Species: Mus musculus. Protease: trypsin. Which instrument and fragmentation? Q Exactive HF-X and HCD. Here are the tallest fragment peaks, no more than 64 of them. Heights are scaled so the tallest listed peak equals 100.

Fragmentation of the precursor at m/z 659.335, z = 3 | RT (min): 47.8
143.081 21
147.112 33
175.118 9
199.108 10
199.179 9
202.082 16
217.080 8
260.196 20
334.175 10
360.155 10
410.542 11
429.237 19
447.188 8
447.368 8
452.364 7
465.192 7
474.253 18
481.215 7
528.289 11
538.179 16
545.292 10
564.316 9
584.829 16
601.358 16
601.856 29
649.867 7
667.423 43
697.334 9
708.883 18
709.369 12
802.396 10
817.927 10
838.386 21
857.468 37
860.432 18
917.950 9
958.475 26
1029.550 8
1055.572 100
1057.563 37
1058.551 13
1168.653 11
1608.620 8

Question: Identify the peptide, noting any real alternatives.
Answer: {"AANSSEFTLPTPSKAPTEK": 0.99}

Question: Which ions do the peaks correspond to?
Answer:
| m/z | ion |
|---|---|
| 1055.572 | y10 |
| 857.468 | y8 |
| 147.112 | y1 |
| 143.081 | b2 |
| 429.237 | y8++ |
| 860.432 | y16++ |
| 474.253 | y4 |
| 708.883 | y13++ |
| 202.082 | internal NS |
| 584.829 | y11++ |
| 1168.653 | y11 |
| 528.289 | y10++ |
| 199.108 | internal PT |
| 545.292 | y5 |
| 217.080 | internal SE |
| 465.192 | internal SEFT |

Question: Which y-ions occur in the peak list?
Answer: y1, y4, y5, y8, y10, y11, y13 and y16.

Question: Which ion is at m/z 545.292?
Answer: Peak m/z 545.292 -> y5: the last 5 residues (APTEK), charge 1+.

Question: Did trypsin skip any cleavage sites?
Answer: Yes; the enzyme missed 1, after K14.

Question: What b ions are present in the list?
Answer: b2.